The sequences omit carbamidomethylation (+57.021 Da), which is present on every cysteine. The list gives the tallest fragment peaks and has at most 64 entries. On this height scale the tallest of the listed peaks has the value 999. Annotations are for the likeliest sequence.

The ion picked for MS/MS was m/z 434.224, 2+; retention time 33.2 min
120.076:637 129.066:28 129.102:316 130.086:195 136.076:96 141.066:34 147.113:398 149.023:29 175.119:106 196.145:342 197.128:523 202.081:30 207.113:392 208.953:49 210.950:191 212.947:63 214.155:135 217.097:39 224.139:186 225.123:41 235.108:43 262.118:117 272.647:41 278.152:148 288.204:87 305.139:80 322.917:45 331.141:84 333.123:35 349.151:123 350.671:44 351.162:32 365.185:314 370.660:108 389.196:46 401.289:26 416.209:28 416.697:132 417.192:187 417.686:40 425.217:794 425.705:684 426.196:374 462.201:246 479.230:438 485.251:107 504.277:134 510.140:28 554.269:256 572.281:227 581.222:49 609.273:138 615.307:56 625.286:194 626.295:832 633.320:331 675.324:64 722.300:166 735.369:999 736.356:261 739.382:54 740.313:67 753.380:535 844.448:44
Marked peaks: 147.113 = y1 +K, 278.152 = y2 +M, 365.185 = y3 +S, 479.230 = y4 +N, 626.295 = y5 +F, 739.382 = y6 +L, 129.102 = y1-H2O, 130.086 = y1-NH3, 462.201 = y4-NH3, 609.273 = y5-NH3, 305.139 = y5-NH3++, 224.139 = b2-H2O, 225.123 = b2-NH3, 485.251 = b4-H2O, 572.281 = b5-H2O, 214.155 = a2, 425.217 = precursor-H2O++, 425.705 = precursor-NH3++, 331.141 = FNS-H2O internal, 333.123 = NSM internal, 349.151 = FNS internal
Candidates, best first: {"QLFNSMK": "high, 99%"}
Modified residues: none; Monoisotopic mass: 866.4320 Da; Matched intensity: 44%; Bonds covered: 6 of 6; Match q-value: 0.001; Precursor neutral mass: 866.433 Da

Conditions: organism=Plasmodium falciparum 3D7. Conditions of this sample: strain: 3D7; material: schizont-stage parasites (saponin-lysed infected erythrocytes); treatment: vehicle (DMSO); time: 11 hours labelling, 34 to 45 hours post-invasion; medium: RPMI 1640 with Albumax II; extract: YnMyr-labelled proteins, neutravidin enriched. The peptides come from proteins digested with trypsin. Spectrometer: Q Exactive.